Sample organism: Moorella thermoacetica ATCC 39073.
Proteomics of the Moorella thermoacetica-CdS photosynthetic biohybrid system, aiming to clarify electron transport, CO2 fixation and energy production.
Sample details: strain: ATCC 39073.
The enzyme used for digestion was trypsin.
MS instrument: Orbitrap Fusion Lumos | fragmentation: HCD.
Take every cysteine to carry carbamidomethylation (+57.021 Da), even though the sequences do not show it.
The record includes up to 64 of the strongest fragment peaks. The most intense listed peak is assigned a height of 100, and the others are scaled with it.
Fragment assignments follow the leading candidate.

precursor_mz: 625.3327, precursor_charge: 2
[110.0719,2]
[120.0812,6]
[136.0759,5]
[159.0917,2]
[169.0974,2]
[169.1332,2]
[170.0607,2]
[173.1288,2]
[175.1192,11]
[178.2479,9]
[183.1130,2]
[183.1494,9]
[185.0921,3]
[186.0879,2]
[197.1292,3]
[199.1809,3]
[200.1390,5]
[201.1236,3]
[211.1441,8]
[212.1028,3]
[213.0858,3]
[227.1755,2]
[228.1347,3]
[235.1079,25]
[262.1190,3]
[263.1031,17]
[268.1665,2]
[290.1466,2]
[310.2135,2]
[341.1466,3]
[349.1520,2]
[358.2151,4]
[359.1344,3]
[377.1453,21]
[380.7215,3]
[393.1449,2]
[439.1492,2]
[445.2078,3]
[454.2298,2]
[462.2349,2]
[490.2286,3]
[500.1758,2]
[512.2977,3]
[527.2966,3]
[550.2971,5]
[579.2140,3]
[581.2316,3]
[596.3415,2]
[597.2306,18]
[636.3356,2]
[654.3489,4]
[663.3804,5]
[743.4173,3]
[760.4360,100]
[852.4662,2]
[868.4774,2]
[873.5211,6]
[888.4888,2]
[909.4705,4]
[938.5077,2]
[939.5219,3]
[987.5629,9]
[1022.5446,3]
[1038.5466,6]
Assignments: 120.08 F immonium, 175.12 y1, 183.15 int. IP-CO, 200.14 int. NI-CO, 211.14 int. IP, 228.13 int. NI, 235.11 a2, 262.12 int. FN, 263.10 b2, 290.15 y2, 349.15 a3, 358.22 int. PLF, 359.13 b3-H2O, 377.15 b3, 380.72 y6++, 462.23 a4, 490.23 b4, 550.30 y4, 663.38 y5, 760.44 y6, 873.52 y7, 987.56 y8
Peptide: DFNIPLFIDR (prob. 99%)
Formula: C59H88N14O16
Mass error: +0.5 ppm
Bonds covered: 7 of 9
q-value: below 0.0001
Observed mass: 1248.651 Da